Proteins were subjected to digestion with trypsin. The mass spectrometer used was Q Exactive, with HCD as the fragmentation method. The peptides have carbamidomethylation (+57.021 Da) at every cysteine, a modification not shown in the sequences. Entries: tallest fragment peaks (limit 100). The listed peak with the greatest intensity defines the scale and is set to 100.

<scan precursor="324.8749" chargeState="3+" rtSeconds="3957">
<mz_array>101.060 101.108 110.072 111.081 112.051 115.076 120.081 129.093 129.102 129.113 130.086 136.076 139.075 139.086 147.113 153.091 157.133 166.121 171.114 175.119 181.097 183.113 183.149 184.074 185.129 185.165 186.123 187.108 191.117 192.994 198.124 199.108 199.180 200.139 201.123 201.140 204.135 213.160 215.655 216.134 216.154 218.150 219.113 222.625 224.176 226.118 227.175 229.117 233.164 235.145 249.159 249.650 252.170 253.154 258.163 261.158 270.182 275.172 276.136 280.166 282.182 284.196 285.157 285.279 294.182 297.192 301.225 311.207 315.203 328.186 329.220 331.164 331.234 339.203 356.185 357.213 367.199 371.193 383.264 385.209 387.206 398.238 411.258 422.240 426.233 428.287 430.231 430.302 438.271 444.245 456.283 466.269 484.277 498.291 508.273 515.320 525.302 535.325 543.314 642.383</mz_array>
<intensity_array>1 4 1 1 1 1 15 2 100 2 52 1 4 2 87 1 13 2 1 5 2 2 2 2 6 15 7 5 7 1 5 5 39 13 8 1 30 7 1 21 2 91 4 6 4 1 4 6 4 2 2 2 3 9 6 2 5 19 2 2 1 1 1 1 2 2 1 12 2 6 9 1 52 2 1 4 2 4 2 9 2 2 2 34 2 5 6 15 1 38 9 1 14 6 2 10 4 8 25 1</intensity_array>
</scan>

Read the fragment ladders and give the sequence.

The neutral mass of the precursor (m/z 324.8749, 3+) is 971.603 Da.

y series, C-terminal end first, starting from the mass of water plus a proton (19.018):
y1 147.113: +128.095 = K
y2 218.150: +71.037 = A
y3 331.234: +113.084 = L/I
y4 430.302: +99.068 = V
Taking the last y ion from MH+ leaves 542.31 = a gap, left open

We read the b series from the N-terminus, starting from a proton (1.007):
b2 216.134: +215.127 = maybe K + S; order not shown
b3 329.220: +113.086 = L/I
b4 444.245: +115.025 = D
b5 543.314: +99.069 = V
b6 642.383: +99.069 = V
Step from the last b ion to MH+ less water: 312.22 = tentatively R + R

These singly charged ions give only part of the sequence: (215.127 Da)LDVVLAK. Each L may be isoleucine.

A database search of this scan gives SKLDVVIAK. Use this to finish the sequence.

215.127 Da is SK, whose residues add up to 215.127.
Its calculated mass is 971.602 Da, and the precursor gives 971.603.

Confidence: 0.99
Peak labels: y1-H2O (129.10) | y2 (218.15) | y1 (147.11) | y3 (331.23) | y1-NH3 (130.09) | b4 (444.25) | b5 (543.31) | b2 (216.13) | internal-VI-CO (185.17) | y4 (430.30) | internal-IA-CO (157.13) | y2-H2O (200.14) | b3-H2O (311.21) | a5 (515.32) | internal-KLDV (456.28) | b3 (329.22) | y2-NH3 (201.12) | internal-VI (213.16) | internal-LD (229.12) | b4++ (222.63) | internal-IA (185.13) | internal-LDV (328.19) | b2-NH3 (199.11) | b2-H2O (198.12) | b5-H2O (525.30) | K immonium (101.11) | internal-KLD (357.21) | b4-H2O (426.23) | internal-VVIA (383.26) | y3++ (166.12) | internal-VIA (284.20) | b6 (642.38) | y4++ (215.66) | a3 (301.23)